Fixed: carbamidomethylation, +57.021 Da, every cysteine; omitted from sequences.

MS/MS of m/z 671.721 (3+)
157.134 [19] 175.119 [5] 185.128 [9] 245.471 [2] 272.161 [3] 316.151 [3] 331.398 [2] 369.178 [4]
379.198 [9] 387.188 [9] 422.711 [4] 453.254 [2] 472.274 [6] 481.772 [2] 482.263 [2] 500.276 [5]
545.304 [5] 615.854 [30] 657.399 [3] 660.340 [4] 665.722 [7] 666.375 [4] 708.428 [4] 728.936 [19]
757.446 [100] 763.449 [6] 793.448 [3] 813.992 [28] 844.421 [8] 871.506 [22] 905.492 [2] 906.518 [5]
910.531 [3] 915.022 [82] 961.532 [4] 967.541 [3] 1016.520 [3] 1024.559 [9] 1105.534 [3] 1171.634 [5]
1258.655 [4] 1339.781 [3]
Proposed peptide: ALSDLGLIPSTLREPFKR [strong]
PTMs: none
Formula: C91H153N25O26
Calculated monoisotopic mass: 2012.1419 Da
Intensity explained: 79%
Backbone bonds with an ion: 8 of 17
Source protein: Leucine--tRNA ligase (leuS, A0A0D8FV22)
Residues: 559-576
Order not fixed by the main ion series: A1-L2, P9-S10, T11-K17
Peak labels:
157.134 [19](a2+) 175.119 [5](y1+) 185.128 [9](b2+) 245.471 [2](none) 272.161 [3](b3+) 316.151 [3](LSD internal) 331.398 [2](none) 369.178 [4](b4-H2O+)
379.198 [9](none) 387.188 [9](b4+) 422.711 [4](none) 453.254 [2](none) 472.274 [6](a5+) 481.772 [2](none) 482.263 [2](b5-H2O+) 500.276 [5](b5+)
545.304 [5](none) 615.854 [30](y10++) 657.399 [3](none) 660.340 [4](none) 665.722 [7](precursor-H2O+++) 666.375 [4](none) 708.428 [4](none) 728.936 [19](y12++)
757.446 [100](y13++) 763.449 [6](none) 793.448 [3](none) 813.992 [28](y14++) 844.421 [8](none) 871.506 [22](y15++) 905.492 [2](none) 906.518 [5](y16-NH3++)
910.531 [3](none) 915.022 [82](y16++) 961.532 [4](none) 967.541 [3](b10+) 1016.520 [3](none) 1024.559 [9](none) 1105.534 [3](none) 1171.634 [5](none)
1258.655 [4](none) 1339.781 [3](none)

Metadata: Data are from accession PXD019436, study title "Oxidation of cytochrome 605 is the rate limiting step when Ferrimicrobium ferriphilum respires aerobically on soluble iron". organism=Ferrimicrobium acidiphilum DSM 19497. Sample conditions: strain: DSM 19497; material: cells. Protein digestion was performed with trypsin. Setup: Orbitrap Fusion, HCD.